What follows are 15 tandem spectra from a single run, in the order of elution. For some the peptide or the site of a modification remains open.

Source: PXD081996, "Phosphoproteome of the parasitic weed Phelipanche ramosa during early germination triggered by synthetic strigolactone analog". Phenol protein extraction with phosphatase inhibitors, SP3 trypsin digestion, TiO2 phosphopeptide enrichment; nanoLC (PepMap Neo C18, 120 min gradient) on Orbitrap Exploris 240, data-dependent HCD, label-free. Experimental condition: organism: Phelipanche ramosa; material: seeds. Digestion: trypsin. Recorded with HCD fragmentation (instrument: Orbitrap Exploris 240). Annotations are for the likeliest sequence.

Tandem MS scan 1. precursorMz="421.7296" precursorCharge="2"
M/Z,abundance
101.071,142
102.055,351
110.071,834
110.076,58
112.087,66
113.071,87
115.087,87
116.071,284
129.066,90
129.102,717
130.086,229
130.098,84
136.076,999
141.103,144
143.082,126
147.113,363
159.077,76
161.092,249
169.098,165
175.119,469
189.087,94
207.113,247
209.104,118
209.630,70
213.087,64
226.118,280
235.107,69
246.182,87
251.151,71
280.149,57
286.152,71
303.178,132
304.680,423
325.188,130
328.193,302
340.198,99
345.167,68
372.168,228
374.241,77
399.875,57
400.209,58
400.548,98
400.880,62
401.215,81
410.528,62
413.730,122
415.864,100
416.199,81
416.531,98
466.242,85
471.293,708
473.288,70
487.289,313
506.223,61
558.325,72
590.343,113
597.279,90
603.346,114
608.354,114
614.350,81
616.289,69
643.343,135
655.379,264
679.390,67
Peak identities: 101.071 -> immonium Q | 110.071 -> immonium H | 129.102 -> y1-H2O | 130.086 -> y1-NH3 | 136.076 -> immonium Y | 147.113 -> y1 | 207.113 -> a2 | 209.104 -> int(AH) | 226.118 -> int(PQ) | 235.107 -> b2 | 246.182 -> y2 | 304.680 -> y5^2 | 325.188 -> int(PQV) | 340.198 -> y6^2 | 372.168 -> b3 | 374.241 -> y3 | 471.293 -> y4 | 597.279 -> b5 | 608.354 -> y5 | 679.390 -> y6
Proposed peptide: YAHPQVK
ID confidence: very strong
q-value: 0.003
Precursor neutral mass: 841.445 Da

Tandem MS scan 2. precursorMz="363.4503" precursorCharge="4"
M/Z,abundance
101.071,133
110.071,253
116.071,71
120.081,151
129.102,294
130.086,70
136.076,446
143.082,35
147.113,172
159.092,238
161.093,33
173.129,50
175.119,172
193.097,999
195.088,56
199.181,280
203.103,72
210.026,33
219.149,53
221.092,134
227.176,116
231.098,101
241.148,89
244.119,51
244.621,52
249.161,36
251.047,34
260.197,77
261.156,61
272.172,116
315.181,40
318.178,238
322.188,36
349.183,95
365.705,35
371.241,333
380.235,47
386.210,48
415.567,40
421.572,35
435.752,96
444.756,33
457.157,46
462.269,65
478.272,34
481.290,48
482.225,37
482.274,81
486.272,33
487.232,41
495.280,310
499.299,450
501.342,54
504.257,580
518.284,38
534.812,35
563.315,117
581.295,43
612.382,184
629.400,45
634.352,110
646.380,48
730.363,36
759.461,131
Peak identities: 110.071 -> immonium H | 161.093 -> a2 | 175.119 -> y1 | 349.183 -> y3 | 386.210 -> y7^2 | 421.572 -> y12^3 | 462.269 -> y4 | 478.272 -> y9^2 | 534.812 -> y10^2 | 563.315 -> y5 | 634.352 -> y6
Proposed peptide: STGHIALHATLSSR
ID confidence: strong
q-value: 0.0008
Precursor neutral mass: 1449.772 Da

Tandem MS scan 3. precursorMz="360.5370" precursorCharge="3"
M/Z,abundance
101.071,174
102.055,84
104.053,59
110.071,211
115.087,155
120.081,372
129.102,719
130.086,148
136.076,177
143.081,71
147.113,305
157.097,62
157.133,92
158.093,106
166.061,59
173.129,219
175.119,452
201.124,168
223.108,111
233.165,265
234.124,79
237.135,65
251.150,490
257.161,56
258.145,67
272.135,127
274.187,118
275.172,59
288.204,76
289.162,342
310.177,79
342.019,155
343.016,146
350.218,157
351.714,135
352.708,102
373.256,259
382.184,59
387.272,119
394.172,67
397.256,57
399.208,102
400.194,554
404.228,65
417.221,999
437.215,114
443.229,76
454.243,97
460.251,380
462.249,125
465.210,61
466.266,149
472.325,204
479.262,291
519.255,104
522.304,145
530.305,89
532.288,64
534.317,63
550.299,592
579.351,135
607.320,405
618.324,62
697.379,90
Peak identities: 101.071 -> immonium Q | 102.055 -> immonium E | 110.071 -> immonium H | 158.093 -> y1-NH3 | 175.119 -> y1 | 251.150 -> b2 | 272.135 -> y2-NH3 | 289.162 -> y2 | 350.218 -> b3 | 399.208 -> y3-H2O | 400.194 -> y3-NH3 | 417.221 -> y3 | 437.215 -> int(HVEA) | 479.262 -> b4 | 522.304 -> a5 | 530.305 -> y4 | 532.288 -> b5-H2O | 550.299 -> b5
Proposed peptide: LHVEALQNR
ID confidence: very strong
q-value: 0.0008
Precursor neutral mass: 1078.589 Da

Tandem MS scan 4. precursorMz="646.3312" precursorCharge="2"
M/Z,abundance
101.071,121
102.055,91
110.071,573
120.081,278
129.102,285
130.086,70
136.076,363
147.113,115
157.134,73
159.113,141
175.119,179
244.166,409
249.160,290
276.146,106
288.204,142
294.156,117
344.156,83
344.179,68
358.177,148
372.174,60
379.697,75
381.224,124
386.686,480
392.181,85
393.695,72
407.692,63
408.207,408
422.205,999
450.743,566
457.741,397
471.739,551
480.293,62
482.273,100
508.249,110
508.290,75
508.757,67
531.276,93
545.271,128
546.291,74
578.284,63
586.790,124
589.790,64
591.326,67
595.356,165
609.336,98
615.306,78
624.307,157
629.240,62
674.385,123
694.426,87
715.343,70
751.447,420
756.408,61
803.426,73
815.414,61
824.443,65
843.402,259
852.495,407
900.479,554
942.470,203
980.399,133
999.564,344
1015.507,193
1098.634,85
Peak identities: 102.055 -> immonium E | 136.076 -> immonium Y | 175.119 -> y1 | 249.160 -> a2 | 288.204 -> y2 | 392.181 -> b3 | 450.743 -> y7^2 | 546.291 -> y4 | 589.790 -> y9^2 | 674.385 -> y5 | 803.426 -> y6 | 900.479 -> y7 | 1015.507 -> y8
Proposed peptide: LYDPEKEELR
ID confidence: moderate
Other contenders: IYDPEKEELR, very weak
The sequence fits with Ile and with Leu.
Precursor neutral mass: 1290.648 Da

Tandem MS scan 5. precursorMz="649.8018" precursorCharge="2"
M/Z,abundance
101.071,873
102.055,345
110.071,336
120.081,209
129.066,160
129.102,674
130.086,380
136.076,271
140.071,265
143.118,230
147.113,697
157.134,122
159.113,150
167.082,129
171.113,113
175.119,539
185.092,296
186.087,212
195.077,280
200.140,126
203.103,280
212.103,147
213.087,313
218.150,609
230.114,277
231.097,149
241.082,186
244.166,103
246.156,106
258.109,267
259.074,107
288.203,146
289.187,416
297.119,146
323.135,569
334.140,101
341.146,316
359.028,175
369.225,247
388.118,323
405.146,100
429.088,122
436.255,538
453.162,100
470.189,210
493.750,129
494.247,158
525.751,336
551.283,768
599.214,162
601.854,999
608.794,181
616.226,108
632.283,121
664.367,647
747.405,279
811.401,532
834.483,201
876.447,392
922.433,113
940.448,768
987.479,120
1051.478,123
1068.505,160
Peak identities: 101.071 -> immonium Q | 102.055 -> a1 | 120.081 -> immonium F | 129.102 -> y1-H2O | 130.086 -> y1-NH3 | 147.113 -> y1 | 200.140 -> y2-H2O | 203.103 -> a2 | 212.103 -> int(TQ-H2O) | 213.087 -> b2-H2O | 218.150 -> y2 | 230.114 -> int(TQ) | 231.097 -> b2 | 258.109 -> int(QE) | 289.187 -> y3 | 334.140 -> int(DFA) | 341.146 -> b3-H2O | 405.146 -> int(QEM(+15.99)) | 436.255 -> y4 | 470.189 -> b4-H2O | 525.751 -> y9-H2O^2 | 551.283 -> y5 | 664.367 -> y6 | 747.405 -> y7-CH4SO | 811.401 -> y7 | 876.447 -> y8-CH4SO | 922.433 -> y8-H2O | 940.448 -> y8 | 1051.478 -> y9-NH3 | 1068.505 -> y9
Proposed peptide: ETQEM(+15.99)IDFAAK
ID confidence: weak
Other contenders: ETQEM(+15.99)LDFAAK, weak
The sequence fits with Ile and with Leu.
Precursor neutral mass: 1297.589 Da

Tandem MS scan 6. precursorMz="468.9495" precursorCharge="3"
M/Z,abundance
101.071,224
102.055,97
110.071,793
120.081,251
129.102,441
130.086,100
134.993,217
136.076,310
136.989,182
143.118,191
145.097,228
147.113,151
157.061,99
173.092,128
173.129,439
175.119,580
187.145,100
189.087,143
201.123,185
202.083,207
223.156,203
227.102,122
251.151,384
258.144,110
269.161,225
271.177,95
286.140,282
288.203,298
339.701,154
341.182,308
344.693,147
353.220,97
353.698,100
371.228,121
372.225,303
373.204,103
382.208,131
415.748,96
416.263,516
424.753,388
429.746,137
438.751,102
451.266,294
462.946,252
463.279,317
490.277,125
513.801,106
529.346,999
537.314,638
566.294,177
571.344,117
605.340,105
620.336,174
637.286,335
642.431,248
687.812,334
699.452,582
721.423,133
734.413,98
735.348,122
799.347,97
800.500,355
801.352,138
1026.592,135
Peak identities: 101.071 -> immonium Q | 102.055 -> immonium E | 110.071 -> immonium H | 175.119 -> y1 | 223.156 -> a2 | 227.102 -> int(PE) | 251.151 -> b2 | 271.177 -> y2-NH3 | 288.203 -> y2 | 344.693 -> b6-H2O^2 | 353.698 -> b6^2 | 373.204 -> b7-H2O^2 | 382.208 -> b7^2 | 416.263 -> y3 | 429.746 -> b8-H2O^2 | 438.751 -> b8^2 | 462.946 -> p-H2O^3 | 463.279 -> p-H2O^3 13C | 513.801 -> y9^2 | 529.346 -> y4 | 605.340 -> b5 | 642.431 -> y5 | 699.452 -> y6 | 800.500 -> y7 | 1026.592 -> y9
Proposed peptide: HLKPETGLLQLR
ID confidence: weak
Other contenders: HLKPETGLLQIR, weak
The sequence fits with Ile and with Leu.
Precursor neutral mass: 1403.827 Da

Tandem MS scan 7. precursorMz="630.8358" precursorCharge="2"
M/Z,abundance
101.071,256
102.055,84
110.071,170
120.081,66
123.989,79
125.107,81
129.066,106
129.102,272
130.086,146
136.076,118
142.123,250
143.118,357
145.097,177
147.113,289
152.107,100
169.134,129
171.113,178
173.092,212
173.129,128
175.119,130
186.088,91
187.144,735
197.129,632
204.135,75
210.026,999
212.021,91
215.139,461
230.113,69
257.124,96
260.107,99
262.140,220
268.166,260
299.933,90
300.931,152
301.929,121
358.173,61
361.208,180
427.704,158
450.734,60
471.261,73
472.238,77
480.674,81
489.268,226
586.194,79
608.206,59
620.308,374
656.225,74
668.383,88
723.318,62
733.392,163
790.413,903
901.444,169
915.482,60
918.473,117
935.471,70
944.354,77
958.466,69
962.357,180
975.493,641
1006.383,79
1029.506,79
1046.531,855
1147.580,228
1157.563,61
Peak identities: 101.071 -> immonium Q | 129.066 -> int(AG) | 129.102 -> y1-H2O | 130.086 -> y1-NH3 | 143.118 -> int(GL-CO) | 145.097 -> int(TA-CO) | 147.113 -> y1 | 171.113 -> int(GL) | 173.092 -> int(TA) | 186.088 -> int(GQ) | 187.144 -> a2 | 197.129 -> b2-H2O | 215.139 -> b2 | 230.113 -> int(TAG) | 257.124 -> int(AGQ) | 260.107 -> int(MQ) | 262.140 -> y2 | 268.166 -> b3-H2O | 358.173 -> int(TAGQ) | 361.208 -> y3 | 450.734 -> y8-H2O^2 | 471.261 -> b5 | 472.238 -> y4-NH3 | 489.268 -> y4 | 620.308 -> y5 | 733.392 -> y6 | 790.413 -> y7 | 901.444 -> y8-NH3 | 918.473 -> y8 | 958.466 -> y9-NH3 | 975.493 -> y9 | 1029.506 -> y10-NH3 | 1046.531 -> y10 | 1147.580 -> y11
Proposed peptide: LTAGQGLMQVDK
ID confidence: very strong
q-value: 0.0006
Precursor neutral mass: 1259.657 Da

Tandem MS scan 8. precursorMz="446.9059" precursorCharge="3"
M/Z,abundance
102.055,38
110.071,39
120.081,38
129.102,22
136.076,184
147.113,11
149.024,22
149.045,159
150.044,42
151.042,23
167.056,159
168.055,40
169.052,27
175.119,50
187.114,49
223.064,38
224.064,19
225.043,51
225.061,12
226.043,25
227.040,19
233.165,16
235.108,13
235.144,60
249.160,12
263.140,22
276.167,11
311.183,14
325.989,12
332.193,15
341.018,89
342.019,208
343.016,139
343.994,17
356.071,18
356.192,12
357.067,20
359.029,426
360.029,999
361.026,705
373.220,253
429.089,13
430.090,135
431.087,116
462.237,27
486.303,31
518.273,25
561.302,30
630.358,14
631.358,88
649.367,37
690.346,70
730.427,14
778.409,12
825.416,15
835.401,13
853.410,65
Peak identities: 102.055 -> immonium E | 120.081 -> immonium F | 136.076 -> immonium Y | 175.119 -> y1 | 187.114 -> y3^2 | 235.144 -> y4-NH3^2 | 276.167 -> y2 | 356.192 -> y3-NH3 | 373.220 -> y3 | 462.237 -> b4 | 486.303 -> y4 | 561.302 -> b5 | 631.358 -> y5-H2O | 649.367 -> y5 | 690.346 -> b6 | 778.409 -> y6 | 825.416 -> a7 | 835.401 -> b7-H2O | 853.410 -> b7
Proposed peptide: KGEFVEYIPTR
ID confidence: very strong
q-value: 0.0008
Precursor neutral mass: 1337.696 Da

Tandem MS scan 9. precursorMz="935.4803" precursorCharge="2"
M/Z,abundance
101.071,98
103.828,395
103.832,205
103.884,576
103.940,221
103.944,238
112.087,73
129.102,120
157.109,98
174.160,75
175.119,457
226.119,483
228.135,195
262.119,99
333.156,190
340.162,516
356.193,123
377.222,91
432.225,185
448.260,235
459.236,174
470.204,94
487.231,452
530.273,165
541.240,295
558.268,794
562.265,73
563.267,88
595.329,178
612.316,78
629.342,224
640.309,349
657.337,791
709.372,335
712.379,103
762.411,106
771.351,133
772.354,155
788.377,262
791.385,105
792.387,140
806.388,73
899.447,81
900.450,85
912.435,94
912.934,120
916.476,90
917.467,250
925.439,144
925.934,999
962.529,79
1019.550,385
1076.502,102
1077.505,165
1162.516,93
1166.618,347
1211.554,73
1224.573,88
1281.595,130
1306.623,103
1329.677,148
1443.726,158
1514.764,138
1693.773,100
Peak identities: 101.071 -> immonium Q | 112.087 -> immonium R-NH3 | 157.109 -> y1-H2O | 175.119 -> y1 | 228.135 -> b2 | 356.193 -> b3 | 762.411 -> y7 | 962.529 -> y9 | 1019.550 -> y10 | 1166.618 -> y11 | 1329.677 -> y12 | 1443.726 -> y13 | 1514.764 -> y14
Proposed peptide: VQQANYFGSLTQASSIR
ID confidence: very strong
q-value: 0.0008
Precursor neutral mass: 1868.946 Da

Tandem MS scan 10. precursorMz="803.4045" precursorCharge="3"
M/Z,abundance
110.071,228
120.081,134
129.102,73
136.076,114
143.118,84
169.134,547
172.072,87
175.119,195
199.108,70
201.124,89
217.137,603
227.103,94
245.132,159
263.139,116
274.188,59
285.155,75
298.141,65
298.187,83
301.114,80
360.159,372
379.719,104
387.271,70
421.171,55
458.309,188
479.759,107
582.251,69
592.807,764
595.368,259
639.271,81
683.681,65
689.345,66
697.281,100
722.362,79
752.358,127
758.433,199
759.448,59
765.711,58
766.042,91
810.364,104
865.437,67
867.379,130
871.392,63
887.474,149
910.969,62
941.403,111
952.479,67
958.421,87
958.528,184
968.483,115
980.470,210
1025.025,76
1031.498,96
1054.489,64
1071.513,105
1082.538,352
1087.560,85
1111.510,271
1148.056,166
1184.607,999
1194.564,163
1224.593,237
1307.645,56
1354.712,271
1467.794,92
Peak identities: 110.071 -> immonium H | 136.076 -> immonium Y | 175.119 -> y1 | 199.108 -> int(PE-CO) | 217.137 -> a2 | 227.103 -> int(PE) | 245.132 -> b2 | 274.188 -> y2 | 298.141 -> int(PEA) | 298.187 -> y5^2 | 360.159 -> b3 | 379.719 -> y6^2 | 387.271 -> y3 | 458.309 -> y4 | 479.759 -> y8^2 | 592.807 -> y10^2 | 595.368 -> y5 | 683.681 -> y18^3 | 752.358 -> b14-H2O^2 | 758.433 -> y6 | 765.711 -> y20^3 | 766.042 -> y20^3 13C | 887.474 -> y7 | 910.969 -> y16^2 | 941.403 -> b8 | 968.483 -> y17^2 | 1025.025 -> y18^2 | 1054.489 -> b9 | 1082.538 -> y19^2 | 1087.560 -> y9 | 1111.510 -> b10 | 1148.056 -> y20^2 | 1184.607 -> y10 | 1224.593 -> b11 | 1354.712 -> y12 | 1467.794 -> y13
Proposed peptide: LMDIDSEHLGIPEAEYHAIVR
ID confidence: very strong
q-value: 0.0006
Precursor neutral mass: 2407.192 Da

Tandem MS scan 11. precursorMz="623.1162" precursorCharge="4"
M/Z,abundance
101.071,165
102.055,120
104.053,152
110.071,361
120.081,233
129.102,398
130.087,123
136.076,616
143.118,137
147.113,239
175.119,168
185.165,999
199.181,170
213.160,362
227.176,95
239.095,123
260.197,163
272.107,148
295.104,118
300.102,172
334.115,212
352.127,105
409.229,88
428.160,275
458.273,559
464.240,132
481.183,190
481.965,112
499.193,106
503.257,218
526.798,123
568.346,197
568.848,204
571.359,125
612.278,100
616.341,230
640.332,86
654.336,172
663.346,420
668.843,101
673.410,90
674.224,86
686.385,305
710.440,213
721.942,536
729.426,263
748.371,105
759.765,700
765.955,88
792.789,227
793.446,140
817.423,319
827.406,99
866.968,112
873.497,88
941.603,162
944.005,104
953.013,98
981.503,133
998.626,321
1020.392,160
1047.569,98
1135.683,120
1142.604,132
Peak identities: 104.053 -> immonium M | 110.071 -> immonium H | 136.076 -> immonium Y | 175.119 -> y1 | 185.165 -> a2 | 199.181 -> int(IL-CO) | 213.160 -> b2 | 227.176 -> int(IL) | 568.346 -> y11^2 | 568.848 -> y11^2 13C | 673.410 -> y13^2 | 710.440 -> b6 | 721.942 -> y14^2 | 759.765 -> y21^3 | 792.789 -> y22^3 | 873.497 -> b7 | 941.603 -> y9 | 998.626 -> y10 | 1047.569 -> b9 | 1135.683 -> y11
Proposed peptide: LVIRPMYSSPPIHGASIVAVILR
ID confidence: strong
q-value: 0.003
Precursor neutral mass: 2488.436 Da

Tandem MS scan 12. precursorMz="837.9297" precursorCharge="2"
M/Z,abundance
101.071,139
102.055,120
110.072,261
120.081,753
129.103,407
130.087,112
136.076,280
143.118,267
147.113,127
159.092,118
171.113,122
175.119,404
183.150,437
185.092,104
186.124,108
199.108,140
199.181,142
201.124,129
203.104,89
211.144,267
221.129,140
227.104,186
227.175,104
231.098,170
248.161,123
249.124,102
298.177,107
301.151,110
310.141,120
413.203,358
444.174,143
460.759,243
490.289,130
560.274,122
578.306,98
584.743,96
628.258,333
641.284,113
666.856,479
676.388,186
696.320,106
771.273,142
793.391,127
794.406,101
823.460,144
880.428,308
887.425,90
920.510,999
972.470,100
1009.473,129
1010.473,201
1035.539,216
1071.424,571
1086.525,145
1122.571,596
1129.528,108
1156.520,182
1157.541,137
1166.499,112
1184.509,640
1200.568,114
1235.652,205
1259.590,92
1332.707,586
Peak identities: 101.071 -> immonium Q | 120.081 -> immonium F | 136.076 -> immonium Y | 175.119 -> y1 | 199.181 -> a2 | 227.175 -> b2 | 887.425 -> y7 | 972.470 -> b9-H2O | 1129.528 -> y9 | 1200.568 -> y10
Proposed peptide: ILTFANQSDYISFR
ID confidence: strong
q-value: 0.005
Precursor neutral mass: 1673.845 Da

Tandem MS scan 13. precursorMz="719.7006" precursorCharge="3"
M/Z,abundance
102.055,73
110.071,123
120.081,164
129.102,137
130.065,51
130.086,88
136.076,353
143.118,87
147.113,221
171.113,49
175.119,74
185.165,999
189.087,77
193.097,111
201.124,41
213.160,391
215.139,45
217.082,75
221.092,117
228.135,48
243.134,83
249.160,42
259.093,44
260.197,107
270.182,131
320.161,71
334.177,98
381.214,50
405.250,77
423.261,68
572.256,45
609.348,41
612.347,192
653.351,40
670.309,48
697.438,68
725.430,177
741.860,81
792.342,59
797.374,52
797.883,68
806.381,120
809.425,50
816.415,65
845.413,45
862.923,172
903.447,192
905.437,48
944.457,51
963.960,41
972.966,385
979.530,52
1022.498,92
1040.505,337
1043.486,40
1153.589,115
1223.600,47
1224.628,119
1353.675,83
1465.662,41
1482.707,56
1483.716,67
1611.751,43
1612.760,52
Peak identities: 102.055 -> immonium E | 110.071 -> immonium H | 129.102 -> y1-H2O | 130.086 -> y1-NH3 | 136.076 -> immonium Y | 147.113 -> y1 | 260.197 -> y2 | 270.182 -> b3 | 334.177 -> int(VAY) | 405.250 -> y3-H2O | 423.261 -> y3 | 653.351 -> y5 | 741.860 -> y12^2 | 797.374 -> y13-H2O^2 | 806.381 -> y13^2 | 816.415 -> y6 | 862.923 -> y14^2 | 903.447 -> y7 | 944.457 -> y15^2 | 1022.498 -> y8-H2O | 1040.505 -> y8 | 1153.589 -> y9 | 1224.628 -> y10 | 1353.675 -> y11 | 1482.707 -> y12 | 1483.716 -> y12 13C | 1611.751 -> y13 | 1612.760 -> y13 13C
Proposed peptide: VVAYLEEEAIHSYTEYLK
ID confidence: very strong
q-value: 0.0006
Precursor neutral mass: 2156.080 Da

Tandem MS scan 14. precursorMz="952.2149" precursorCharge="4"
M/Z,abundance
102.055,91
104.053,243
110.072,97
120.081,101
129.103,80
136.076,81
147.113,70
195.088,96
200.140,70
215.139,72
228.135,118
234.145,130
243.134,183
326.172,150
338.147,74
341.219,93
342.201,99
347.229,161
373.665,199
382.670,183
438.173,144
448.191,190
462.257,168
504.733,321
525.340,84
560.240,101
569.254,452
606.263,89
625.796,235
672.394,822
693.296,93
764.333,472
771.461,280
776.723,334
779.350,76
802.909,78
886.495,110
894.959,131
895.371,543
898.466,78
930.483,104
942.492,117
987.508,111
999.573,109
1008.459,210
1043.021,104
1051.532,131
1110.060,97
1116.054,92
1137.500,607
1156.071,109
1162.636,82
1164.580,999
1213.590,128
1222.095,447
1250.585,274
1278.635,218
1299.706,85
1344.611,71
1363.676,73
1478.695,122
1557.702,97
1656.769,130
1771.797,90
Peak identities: 102.055 -> immonium E | 104.053 -> immonium M | 110.072 -> immonium H | 120.081 -> immonium F | 129.103 -> y1-H2O | 136.076 -> immonium Y | 147.113 -> y1 | 195.088 -> b2 | 215.139 -> int(LE-CO) | 234.145 -> y2 | 243.134 -> int(LE) | 326.172 -> int(LDP) | 338.147 -> b8-H2O^2 | 342.201 -> int(LLD) | 347.229 -> y3 | 373.665 -> b9-H2O^2 | 382.670 -> b9^2 | 438.173 -> b5 | 448.191 -> b10^2 | 462.257 -> y4 | 504.733 -> b11^2 | 569.254 -> b12^2 | 606.263 -> b7 | 625.796 -> b13^2 | 672.394 -> y6 | 693.296 -> b8 | 764.333 -> b9 | 771.461 -> y7 | 776.723 -> y20^3 | 886.495 -> y8 | 894.959 -> y15^2 | 895.371 -> b10 | 930.483 -> y16^2 | 987.508 -> y17^2 | 999.573 -> y9 | 1008.459 -> b11 | 1043.021 -> y18-NH3^2 | 1051.532 -> y18^2 | 1116.054 -> y19^2 | 1137.500 -> b12 | 1156.071 -> y20-NH3^2 | 1162.636 -> y10 | 1164.580 -> y20^2 | 1213.590 -> y21-NH3^2 | 1222.095 -> y21^2 | 1250.585 -> b13 | 1278.635 -> y22^2 | 1299.706 -> y11 | 1363.676 -> b14 | 1478.695 -> b15
Proposed peptide: GHAGDPASAMLELLDPEQNANFLDHYLDVPIDLSK
ID confidence: very strong
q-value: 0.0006
Precursor neutral mass: 3804.830 Da

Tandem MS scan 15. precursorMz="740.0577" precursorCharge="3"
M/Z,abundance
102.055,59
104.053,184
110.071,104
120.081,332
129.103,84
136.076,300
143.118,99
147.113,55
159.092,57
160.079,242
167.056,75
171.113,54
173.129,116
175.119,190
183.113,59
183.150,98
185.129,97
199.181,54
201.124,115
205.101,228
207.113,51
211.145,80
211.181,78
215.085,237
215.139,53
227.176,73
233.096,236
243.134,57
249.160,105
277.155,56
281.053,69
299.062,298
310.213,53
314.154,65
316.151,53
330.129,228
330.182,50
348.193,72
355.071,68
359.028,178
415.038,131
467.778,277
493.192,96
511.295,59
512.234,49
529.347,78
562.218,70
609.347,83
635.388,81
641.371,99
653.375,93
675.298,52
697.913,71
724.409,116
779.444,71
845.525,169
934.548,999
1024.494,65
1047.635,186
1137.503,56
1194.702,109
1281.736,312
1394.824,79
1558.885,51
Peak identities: 104.053 -> immonium M | 110.071 -> immonium H | 120.081 -> immonium F | 136.076 -> immonium Y | 173.129 -> int(TV-CO) | 175.119 -> y1 | 183.113 -> int(TV-H2O) | 183.150 -> int(LP-CO) | 185.129 -> int(LA) | 199.181 -> int(IL-CO) | 201.124 -> int(TV) | 205.101 -> a2 | 211.145 -> int(LP) | 215.085 -> b2-H2O | 227.176 -> int(IL) | 233.096 -> b2 | 249.160 -> int(YI-CO) | 277.155 -> int(YI) | 314.154 -> b3-H2O | 316.151 -> int(TVD) | 330.129 -> int(VDD) | 330.182 -> int(ISF-H2O) | 348.193 -> int(ISF) | 467.778 -> y8^2 | 493.192 -> int(DDVY) | 562.218 -> b5 | 641.371 -> y11^2 | 653.375 -> y5 | 697.913 -> y12^2 | 724.409 -> y6 | 779.444 -> y13^2 | 934.548 -> y8 | 1047.635 -> y9 | 1194.702 -> y10 | 1281.736 -> y11 | 1394.824 -> y12
Proposed peptide: MTVDDVYISFLPLAHILDR
ID confidence: very strong
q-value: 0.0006
Precursor neutral mass: 2217.151 Da